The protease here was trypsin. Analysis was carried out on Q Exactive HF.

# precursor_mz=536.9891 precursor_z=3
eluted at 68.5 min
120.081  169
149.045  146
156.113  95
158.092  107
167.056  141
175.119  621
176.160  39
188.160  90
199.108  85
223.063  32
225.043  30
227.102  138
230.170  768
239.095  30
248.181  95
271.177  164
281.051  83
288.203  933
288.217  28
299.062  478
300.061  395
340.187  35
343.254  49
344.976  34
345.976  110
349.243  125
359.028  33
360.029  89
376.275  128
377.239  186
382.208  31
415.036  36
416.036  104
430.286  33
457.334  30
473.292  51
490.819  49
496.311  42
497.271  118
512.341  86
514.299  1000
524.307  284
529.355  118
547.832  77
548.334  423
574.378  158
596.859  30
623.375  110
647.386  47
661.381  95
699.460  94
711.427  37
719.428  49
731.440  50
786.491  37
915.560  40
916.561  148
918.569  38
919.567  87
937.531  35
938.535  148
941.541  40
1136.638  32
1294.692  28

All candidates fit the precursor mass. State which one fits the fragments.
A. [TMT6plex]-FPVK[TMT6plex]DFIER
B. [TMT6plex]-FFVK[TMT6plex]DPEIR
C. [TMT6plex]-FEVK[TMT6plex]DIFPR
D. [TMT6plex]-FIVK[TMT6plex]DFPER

B, that is, [TMT6plex]-FFVK[TMT6plex]DPEIR.

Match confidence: 99%
Assignments: 175.119 is y1; 288.203 is y2; 514.299 is y4; 377.239 is b1; 524.307 is b2; 623.375 is b3; 490.819 is b4^2; 548.334 is b5^2; 596.859 is b6^2; 661.381 is b7^2; 158.092 is y1-NH3; 271.177 is y2-NH3; 497.271 is y4-NH3; 349.243 is a1; 496.311 is a2; 199.108 is internal PE-CO; 227.102 is internal PE; 340.187 is internal PEI; 457.334 is internal VK[TMT6plex]; 473.292 is internal K[TMT6plex]D; 719.428 is internal FVK[TMT6plex]D; 120.081 is imm. F; 230.170 is whole tag